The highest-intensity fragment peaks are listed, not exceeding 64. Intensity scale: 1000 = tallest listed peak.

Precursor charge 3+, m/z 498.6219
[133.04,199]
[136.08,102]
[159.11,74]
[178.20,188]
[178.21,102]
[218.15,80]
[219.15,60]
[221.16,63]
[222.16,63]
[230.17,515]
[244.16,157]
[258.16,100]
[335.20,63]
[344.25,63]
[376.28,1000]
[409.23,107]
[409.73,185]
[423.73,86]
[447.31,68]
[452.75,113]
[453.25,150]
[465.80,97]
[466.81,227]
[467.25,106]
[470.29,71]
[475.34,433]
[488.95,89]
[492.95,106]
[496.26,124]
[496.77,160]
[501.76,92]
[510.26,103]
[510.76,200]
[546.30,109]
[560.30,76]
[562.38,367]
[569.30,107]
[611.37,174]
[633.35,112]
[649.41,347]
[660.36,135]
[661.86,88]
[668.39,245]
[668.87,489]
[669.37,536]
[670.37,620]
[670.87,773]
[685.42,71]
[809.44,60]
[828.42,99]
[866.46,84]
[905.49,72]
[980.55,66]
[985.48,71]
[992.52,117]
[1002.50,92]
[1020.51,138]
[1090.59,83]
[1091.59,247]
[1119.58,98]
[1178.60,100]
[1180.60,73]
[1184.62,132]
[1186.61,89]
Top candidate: (+229.16)-RELGC(+57.02)SSVK(+229.16), very strong, 99%
Modified residues: a TMT 6/10/11-plex tag on the N-terminus, carbamidomethylation on C5 and a TMT 6/10/11-plex tag on K9; Molecular formula: C57[13C]8H114N16[15N]2O19S; Share of listed intensity explained: 35%; Bond coverage: 7 of 8; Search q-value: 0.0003; From protein: Ketosamine-3-kinase (Fn3krp, Q8K274); Position in protein: 7-15; Order not fixed by the main ion series: R1-E2
What each peak is:
133.04 → C(cam) immonium
230.17 → tag ion
258.16 → b2(2+)
376.28 → y1
475.34 → y2
510.26 → b7(2+)
562.38 → y3
611.37 → b3-NH3
649.41 → y4
668.39 → b4-NH3
685.42 → b4
809.44 → y5
828.42 → b5-NH3
866.46 → y6
1002.50 → b7-NH3
1090.59 → y8-H2O

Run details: Sample source (organism): Mus musculus. Conditions of this sample: run type: fraction series; material: liver; genotype: Hlcs floxed; time: 24 h fasted; tmt mix: eGFP-injected control and iCre-injected Hlcs liver knockout; fraction: 3. Proteins were proteolysed with trypsin. Tandem mass spectra were obtained on Orbitrap Fusion Lumos by means of HCD fragmentation.